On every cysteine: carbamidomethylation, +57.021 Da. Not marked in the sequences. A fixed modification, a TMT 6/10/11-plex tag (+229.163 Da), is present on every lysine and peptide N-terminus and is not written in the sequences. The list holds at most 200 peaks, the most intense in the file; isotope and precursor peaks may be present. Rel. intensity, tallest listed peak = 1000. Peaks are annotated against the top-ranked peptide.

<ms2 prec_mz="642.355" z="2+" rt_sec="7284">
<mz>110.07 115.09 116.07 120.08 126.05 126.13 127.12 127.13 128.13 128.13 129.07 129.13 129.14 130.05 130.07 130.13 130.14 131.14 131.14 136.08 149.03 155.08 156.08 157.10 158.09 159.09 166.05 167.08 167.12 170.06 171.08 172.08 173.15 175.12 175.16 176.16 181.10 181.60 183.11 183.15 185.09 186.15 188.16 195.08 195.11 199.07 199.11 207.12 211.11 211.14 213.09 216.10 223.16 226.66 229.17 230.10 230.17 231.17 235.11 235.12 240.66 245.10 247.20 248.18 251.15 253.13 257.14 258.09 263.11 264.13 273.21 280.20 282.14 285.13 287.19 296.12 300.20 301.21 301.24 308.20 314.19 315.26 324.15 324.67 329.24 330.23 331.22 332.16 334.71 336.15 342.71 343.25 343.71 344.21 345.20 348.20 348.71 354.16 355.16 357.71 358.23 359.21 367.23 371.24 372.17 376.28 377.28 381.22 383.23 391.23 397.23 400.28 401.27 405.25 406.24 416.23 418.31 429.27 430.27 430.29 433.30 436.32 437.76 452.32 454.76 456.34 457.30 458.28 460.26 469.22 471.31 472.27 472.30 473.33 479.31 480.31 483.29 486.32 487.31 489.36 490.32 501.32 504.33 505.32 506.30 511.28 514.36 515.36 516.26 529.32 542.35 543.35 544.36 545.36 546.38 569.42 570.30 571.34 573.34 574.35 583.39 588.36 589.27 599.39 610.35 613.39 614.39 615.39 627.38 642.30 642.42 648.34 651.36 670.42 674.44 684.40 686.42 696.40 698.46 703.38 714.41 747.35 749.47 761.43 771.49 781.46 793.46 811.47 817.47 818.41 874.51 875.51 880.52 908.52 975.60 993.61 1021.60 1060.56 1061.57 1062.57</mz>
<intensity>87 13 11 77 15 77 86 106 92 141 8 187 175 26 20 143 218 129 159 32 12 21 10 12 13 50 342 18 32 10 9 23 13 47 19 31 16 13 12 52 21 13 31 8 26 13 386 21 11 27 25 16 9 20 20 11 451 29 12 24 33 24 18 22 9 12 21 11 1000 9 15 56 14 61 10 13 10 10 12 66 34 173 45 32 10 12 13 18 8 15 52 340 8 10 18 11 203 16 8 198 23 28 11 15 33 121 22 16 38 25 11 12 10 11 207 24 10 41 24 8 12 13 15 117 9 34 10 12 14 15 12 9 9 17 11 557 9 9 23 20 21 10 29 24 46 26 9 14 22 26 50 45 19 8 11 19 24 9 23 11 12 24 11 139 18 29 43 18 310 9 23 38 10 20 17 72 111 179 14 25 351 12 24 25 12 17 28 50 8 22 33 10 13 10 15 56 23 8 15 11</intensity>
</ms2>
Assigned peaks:
y_1 +M(+15.99)	166.05
y_2 +P	263.11
y_5 +PPL	570.30
b_1 +I	343.25
b_2 +H	480.31
b_3 +F	627.38
b_4 +S	714.41
b_4 2+	357.71
b_5 +P	811.47
b_5 2+	406.24
b_6 +P	908.52
b_6 2+	454.76
b_7 +L	1021.60
y_2-CH4SO	199.11
y_2-H2O	245.10
y_5-CH4SO	506.30
b_4-H2O	696.40
b_4-H2O 2+	348.71
b_5-H2O	793.46
b_5-H2O 2+	397.23
a_1	315.26
a_2	452.32
a_3	599.39
a_4	686.42
a_6	880.52
a_7	993.61
p-CH4SO 2+	610.35
int(SP-CO)	157.10
int(SP-H2O)	167.08
int(PP-CO)	167.12
int(PL-CO)	183.15
int(SP)	185.09
int(PP)	195.11
int(PL)	211.14
int(FS)	235.11
int(HF-CO)	257.14
int(SPP-H2O)	264.13
int(SPP)	282.14
int(HF)	285.13
int(PPL)	308.20
int(FSP)	332.16
int(HFS-H2O)	354.16
int(HFS)	372.17
int(PPLP)	405.25
int(HFSP)	469.22
H immonium	110.07
F immonium	120.08
tag ion	230.17
tag reporter	126.13
tag reporter	127.12
tag reporter	127.13
tag reporter	128.13
tag reporter	128.13
tag reporter	129.13
tag reporter	129.14
tag reporter	130.13
tag reporter	130.14
tag reporter	131.14
tag reporter	131.14
tag ion 13C	231.17
int(HFS-H2O) 13C	355.16
Best hit: IHFSPPLPM(+15.99), 95%; alternatively IHFSPPLP(+15.99)M, 5%
PTMs: oxidation on M9
Formula: C58[13C]4H95N12[15N]O14S
Matched intensity: 73%
Bonds covered: 8 of 8
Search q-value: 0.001

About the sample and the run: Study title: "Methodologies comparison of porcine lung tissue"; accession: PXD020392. Species sampled: Sus scrofa domesticus. Sample conditions: material: lung tissue; tmt mix: control and hydrogen sulfide inhalation lung samples; fraction: fraction 4. Cleaved with trypsin. Mass spectrometer: Orbitrap Fusion Lumos. Fragmentation method: HCD.